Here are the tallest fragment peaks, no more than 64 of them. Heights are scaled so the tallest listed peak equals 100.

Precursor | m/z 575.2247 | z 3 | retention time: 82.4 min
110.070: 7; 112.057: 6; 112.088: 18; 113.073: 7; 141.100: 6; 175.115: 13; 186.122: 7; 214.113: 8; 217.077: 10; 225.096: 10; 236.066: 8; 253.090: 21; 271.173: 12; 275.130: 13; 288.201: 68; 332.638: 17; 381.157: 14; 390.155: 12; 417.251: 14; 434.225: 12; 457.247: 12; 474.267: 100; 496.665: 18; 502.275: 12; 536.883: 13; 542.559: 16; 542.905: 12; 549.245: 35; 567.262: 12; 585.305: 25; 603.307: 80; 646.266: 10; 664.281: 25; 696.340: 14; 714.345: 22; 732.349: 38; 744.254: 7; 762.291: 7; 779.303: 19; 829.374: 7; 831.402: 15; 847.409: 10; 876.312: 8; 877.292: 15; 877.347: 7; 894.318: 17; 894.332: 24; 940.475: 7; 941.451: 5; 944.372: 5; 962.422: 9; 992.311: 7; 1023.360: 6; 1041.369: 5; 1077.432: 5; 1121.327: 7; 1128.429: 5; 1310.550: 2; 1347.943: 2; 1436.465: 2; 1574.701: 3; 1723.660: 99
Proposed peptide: DHRAS(ph)DDDEEGEIR, 0.99
Mods: phosphorylation on S5 | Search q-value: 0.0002
Explained peaks: {"110.070": "immonium H", "112.088": "immonium R-NH3", "225.096": "a_2", "253.090": "b_2", "271.173": "y_2-NH3", "275.130": "b_5-H3PO4 2+", "288.201": "y_2", "332.638": "b_6-H3PO4 2+", "390.155": "b_7-H3PO4 2+", "417.251": "y_3", "457.247": "y_4-NH3", "474.267": "y_4", "496.665": "b_8 2+", "536.883": "y_13 3+", "542.559": "prec-H3PO4 3+", "549.245": "b_5-H3PO4", "585.305": "y_5-H2O", "603.307": "y_5", "664.281": "b_6-H3PO4", "714.345": "y_6-H2O", "732.349": "y_6", "744.254": "b_6-H2O", "779.303": "b_7-H3PO4", "829.374": "y_7-H2O", "877.292": "b_7", "894.332": "b_8-H3PO4", "962.422": "y_8", "992.311": "b_8", "1023.360": "b_9-H3PO4", "1077.432": "y_9", "1436.465": "b_12", "1723.660": "prec"}

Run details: The origin of the sample is Arabidopsis thaliana. The study examines how the Raf-like kinases Raf36 and Raf22, which act downstream of SnRK2 kinases, shape abscisic acid (ABA) signalling in Arabidopsis. Phosphoproteomes of wild-type and raf22raf36-1 double mutant plants were compared to find proteins phosphorylated downstream of these kinases. Cleaved with trypsin. The instrument was TripleTOF 5600.